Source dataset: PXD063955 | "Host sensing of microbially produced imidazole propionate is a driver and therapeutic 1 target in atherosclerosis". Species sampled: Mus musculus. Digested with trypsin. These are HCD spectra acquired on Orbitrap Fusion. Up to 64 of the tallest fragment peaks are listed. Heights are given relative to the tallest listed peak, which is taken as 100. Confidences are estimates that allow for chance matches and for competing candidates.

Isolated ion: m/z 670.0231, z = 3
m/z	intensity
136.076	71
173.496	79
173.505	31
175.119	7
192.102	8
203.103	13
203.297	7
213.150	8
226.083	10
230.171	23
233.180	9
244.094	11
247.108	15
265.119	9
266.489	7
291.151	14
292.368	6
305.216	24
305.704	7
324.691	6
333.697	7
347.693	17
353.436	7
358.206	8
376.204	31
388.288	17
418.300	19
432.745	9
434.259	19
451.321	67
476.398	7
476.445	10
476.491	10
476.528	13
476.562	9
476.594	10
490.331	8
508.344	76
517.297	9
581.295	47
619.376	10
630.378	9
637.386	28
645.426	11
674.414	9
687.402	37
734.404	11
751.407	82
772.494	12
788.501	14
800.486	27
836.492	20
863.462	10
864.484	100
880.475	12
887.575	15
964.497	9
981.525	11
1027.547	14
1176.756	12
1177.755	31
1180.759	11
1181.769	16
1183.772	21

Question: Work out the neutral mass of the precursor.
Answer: Neutral mass: 2007.047 Da; formula: (m/z − 1.00728) × 3.

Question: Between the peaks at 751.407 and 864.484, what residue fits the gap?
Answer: The match is leucine or isoleucine (L/I): gap 113.077, residue mass 113.084.

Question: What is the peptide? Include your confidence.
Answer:
  [TMTpro]-EM[Oxidation]LGLYTENEGK[TMTpro] [99%]

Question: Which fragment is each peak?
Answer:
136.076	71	imm Y
173.496	79	unknown
173.505	31	unknown
175.119	7	unknown
192.102	8	unknown
203.103	13	unknown
203.297	7	unknown
213.150	8	unknown
226.083	10	internal-EN-H2O
230.171	23	unknown
233.180	9	unknown
244.094	11	internal-EN
247.108	15	internal-YT-H2O
265.119	9	internal-YT
266.489	7	unknown
291.151	14	unknown
292.368	6	unknown
305.216	24	cleaved tag
305.704	7	unknown
324.691	6	unknown
333.697	7	unknown
347.693	17	unknown
353.436	7	unknown
358.206	8	unknown
376.204	31	unknown
388.288	17	unknown
418.300	19	unknown
432.745	9	unknown
434.259	19	b1+
451.321	67	y1+
476.398	7	unknown
476.445	10	unknown
476.491	10	unknown
476.528	13	unknown
476.562	9	unknown
476.594	10	y10+++
490.331	8	y2-H2O+
508.344	76	y2+
517.297	9	b2-CH4SO+
581.295	47	b2+
619.376	10	y3-H2O+
630.378	9	b3-CH4SO+
637.386	28	y3+
645.426	11	unknown
674.414	9	unknown
687.402	37	b4-CH4SO+
734.404	11	y4-NH3+
751.407	82	b4+
772.494	12	unknown
788.501	14	unknown
800.486	27	b5-CH4SO+
836.492	20	a5+
863.462	10	unknown
864.484	100	b5+
880.475	12	y5+
887.575	15	unknown
964.497	9	y6-NH3+
981.525	11	y6+
1027.547	14	b6+
1176.756	12	unknown
1177.755	31	unknown
1180.759	11	unknown
1181.769	16	unknown
1183.772	21	unknown